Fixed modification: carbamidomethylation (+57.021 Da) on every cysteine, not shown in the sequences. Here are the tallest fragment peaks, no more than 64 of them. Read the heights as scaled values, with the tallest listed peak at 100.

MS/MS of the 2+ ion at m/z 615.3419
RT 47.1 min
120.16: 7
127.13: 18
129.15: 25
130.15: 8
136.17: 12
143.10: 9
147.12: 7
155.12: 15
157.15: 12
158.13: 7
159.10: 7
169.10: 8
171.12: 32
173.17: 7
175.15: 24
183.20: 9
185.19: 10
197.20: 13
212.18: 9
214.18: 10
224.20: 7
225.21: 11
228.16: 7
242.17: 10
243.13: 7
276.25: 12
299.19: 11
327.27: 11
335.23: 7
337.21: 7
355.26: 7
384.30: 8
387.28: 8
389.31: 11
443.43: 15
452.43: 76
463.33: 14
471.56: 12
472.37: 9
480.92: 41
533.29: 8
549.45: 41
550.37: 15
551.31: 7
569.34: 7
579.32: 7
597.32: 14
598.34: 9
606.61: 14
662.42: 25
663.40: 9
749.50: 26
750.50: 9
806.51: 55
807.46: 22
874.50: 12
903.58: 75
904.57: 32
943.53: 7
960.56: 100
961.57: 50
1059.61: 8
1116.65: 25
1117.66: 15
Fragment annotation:
a2 143.10
y1-H2O 157.15
b2 171.12
y1 175.15
a3 242.17
y2 276.25
a4 299.19
b4 327.27
y3 389.31
y8-H2O++ 443.43
y8++ 452.43
b6-H2O 463.33
y9++ 480.92
y4 549.45
p-H2O++ 606.61
y5 662.42
y6 749.50
y6 iso1 750.50
y7 806.51
y7 iso1 807.46
y8 903.58
y8 iso1 904.57
y9-NH3 943.53
y9 960.56
y9 iso1 961.57
y10 1059.61
y11 1116.65
y11 iso1 1117.66
Likeliest peptide: IGVGPGSICITR
Reliability: confident
Elemental formula: C52H92N16O16S
Monoisotopic mass: 1228.6598 Da
Share of listed intensity explained: 69%
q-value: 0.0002
Source protein: Inosine-5'-monophosphate dehydrogenase (Tb05.1P6.110, Q57ZS7)
Residues: 310-321
Organism: Trypanosoma brucei
Measured neutral mass: 1228.669 Da
Stretches of unproven order: none

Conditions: The analysed material came from Trypanosoma brucei. Digestion of the proteins employed trypsin. Fragment spectra were generated by HCD and measured on Orbitrap Fusion Lumos. Fragment m/z values are accurate only to about 0.5.